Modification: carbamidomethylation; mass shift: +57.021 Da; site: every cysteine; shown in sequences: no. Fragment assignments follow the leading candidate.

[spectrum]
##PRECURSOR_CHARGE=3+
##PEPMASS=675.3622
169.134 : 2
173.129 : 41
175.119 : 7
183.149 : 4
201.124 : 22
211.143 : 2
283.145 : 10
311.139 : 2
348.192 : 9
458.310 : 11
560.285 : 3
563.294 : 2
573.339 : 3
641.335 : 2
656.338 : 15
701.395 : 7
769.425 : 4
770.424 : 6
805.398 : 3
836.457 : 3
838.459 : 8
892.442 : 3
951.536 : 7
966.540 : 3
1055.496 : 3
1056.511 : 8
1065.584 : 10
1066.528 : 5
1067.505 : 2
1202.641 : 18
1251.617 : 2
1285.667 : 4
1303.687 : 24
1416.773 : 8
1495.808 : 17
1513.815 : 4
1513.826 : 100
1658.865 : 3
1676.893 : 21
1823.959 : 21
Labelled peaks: 175.119 y1 +R, 458.310 y4 +GIL, 573.339 y5 +D, 701.395 y6 +Q, 838.459 y7 +H, 951.536 y8 +L, 1065.584 y9 +N, 1202.641 y10 +H, 1303.687 y11 +T, 1416.773 y12 +L, 1513.826 y13 +P, 1676.893 y14 +Y, 1823.959 y15 +F, 201.124 b2 +TV, 348.192 b3 +F, 1285.667 y11-H2O, 1495.808 y13-H2O, 1658.865 y14-H2O, 1056.511 b9-NH3, 173.129 a2, 183.149 PL-CO internal, 211.143 PL internal, 283.145 FY-CO internal, 311.139 FY internal, 563.294 PLTHN internal
Best hit: TVFYPLTHNLHQDGILR, almost certain
Precursor mass error: +0.4 ppm | Backbone bonds with an ion: 13 of 16 | Stretches of unproven order: T1-V2, G14-L16

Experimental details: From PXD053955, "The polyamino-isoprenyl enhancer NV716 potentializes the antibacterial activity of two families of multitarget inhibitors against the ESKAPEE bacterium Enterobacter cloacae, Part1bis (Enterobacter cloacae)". Biological source: Enterobacter cloacae. Experimental condition: strain: ATCC 23355; material: cell lysate; extract: streptavidin enrichment of click-labelled proteins. Digest: trypsin. Spectra from Q Exactive Plus. The software merged each recognised isotope cluster into one peak at charge 1.